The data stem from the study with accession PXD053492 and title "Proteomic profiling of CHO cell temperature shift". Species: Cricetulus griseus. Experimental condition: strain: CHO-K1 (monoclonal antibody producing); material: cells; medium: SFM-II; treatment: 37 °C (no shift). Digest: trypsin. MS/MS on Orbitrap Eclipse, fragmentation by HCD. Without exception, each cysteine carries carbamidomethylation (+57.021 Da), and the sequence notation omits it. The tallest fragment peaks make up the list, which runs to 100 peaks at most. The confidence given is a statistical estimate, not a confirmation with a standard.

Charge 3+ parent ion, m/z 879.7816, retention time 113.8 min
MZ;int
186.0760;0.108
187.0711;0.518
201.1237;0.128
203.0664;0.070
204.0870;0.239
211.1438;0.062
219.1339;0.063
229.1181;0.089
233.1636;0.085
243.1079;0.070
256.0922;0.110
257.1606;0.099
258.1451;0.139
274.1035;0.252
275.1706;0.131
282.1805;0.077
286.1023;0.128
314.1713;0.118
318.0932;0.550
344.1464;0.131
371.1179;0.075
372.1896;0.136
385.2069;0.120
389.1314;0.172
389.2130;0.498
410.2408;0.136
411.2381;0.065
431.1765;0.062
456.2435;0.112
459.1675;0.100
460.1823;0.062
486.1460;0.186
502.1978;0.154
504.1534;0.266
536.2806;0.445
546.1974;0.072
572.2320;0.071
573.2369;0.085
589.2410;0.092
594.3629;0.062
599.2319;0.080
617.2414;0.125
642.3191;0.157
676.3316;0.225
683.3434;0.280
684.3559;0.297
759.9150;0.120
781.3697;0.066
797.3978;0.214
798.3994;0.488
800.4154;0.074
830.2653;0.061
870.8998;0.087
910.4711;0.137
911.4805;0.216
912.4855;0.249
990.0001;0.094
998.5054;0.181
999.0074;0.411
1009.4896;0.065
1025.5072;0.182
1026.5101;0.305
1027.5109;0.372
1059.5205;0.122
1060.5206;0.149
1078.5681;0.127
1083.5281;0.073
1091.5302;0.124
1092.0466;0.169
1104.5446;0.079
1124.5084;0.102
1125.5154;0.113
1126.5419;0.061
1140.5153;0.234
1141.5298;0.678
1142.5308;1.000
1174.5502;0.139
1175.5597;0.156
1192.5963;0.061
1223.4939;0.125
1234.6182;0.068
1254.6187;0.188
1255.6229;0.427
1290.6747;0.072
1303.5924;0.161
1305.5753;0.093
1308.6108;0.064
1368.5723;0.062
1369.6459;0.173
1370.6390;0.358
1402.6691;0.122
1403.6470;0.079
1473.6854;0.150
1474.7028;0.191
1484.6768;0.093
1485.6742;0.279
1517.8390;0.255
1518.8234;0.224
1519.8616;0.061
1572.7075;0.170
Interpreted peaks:
mz,ion
258.1451,y2-H2O
385.2069,b4
456.2435,b5
642.3191,b6
781.3697,y7-NH3
798.3994,y7
990.0001,y19-NH3^2+
998.5054,y19^2+
999.0074,y19^2+ iso1
1059.5205,y10
1060.5206,y10 iso1
1091.5302,y20^2+
1174.5502,y11
1175.5597,y11 iso1
1303.5924,y12
1402.6691,y13
1473.6854,y14
Possible identities:
- AALEAWPALQIAVEN[Deamidated]GFGGVHTQEK	high, 85%
Mods: deamidation on N15 | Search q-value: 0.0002 | Measured neutral mass: 2636.323 Da | Order not fixed by the main ion series: A1-E4, P7-I11, G16-G18, G19-K25